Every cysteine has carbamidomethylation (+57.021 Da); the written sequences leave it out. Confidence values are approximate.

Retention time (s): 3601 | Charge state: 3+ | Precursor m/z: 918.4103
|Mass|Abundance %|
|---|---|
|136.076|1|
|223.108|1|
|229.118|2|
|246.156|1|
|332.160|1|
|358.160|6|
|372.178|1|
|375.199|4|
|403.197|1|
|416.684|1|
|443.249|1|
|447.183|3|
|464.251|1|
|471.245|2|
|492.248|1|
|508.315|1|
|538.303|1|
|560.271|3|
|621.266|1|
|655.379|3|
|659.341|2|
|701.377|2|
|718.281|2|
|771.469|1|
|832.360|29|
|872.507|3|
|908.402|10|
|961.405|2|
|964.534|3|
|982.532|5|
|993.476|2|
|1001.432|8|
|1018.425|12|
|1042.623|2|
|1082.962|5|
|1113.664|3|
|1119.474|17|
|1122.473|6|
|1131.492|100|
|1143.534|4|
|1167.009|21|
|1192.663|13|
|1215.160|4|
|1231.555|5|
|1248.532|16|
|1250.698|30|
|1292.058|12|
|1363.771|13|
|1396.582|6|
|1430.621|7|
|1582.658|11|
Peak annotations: 246.16 -> y2 +AR, 375.20 -> y3 +E, 621.27 -> y5 +MD, 832.36 -> y7 +PN, 416.68 -> y7++, 961.41 -> y8 +E, 1018.43 -> y9 +G, 1119.47 -> y10 +T, 908.40 -> y15++, 1001.43 -> y17++ +AD, 1082.96 -> y18++ +Y, 1131.49 -> y19++ +P, 1167.01 -> y20++ +A, 1248.53 -> y21++ +Y, 1292.06 -> y22++ +S, 492.25 -> b5, 718.28 -> y6-NH3, 403.20 -> b4-H2O, 464.25 -> a5, 229.12 -> DL internal, 332.16 -> YAP internal, 560.27 -> PYADL internal, 659.34 -> PYADLV internal, 136.08 -> immonium Y
Peptide matches: {"GLSYAPYADLVWFETGEPNMDEAR and a sodium ion in place of a proton (+21.982 Da), position not fixed by the fragments": "very likely"}
Observed mass: 2752.209 Da

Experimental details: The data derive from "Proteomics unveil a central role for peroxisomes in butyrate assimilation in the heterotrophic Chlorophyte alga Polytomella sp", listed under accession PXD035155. Organism(s): Polytomella sp. SAG 198.80. Digestion was done with trypsin. Mass spectrometer: Q Exactive HF.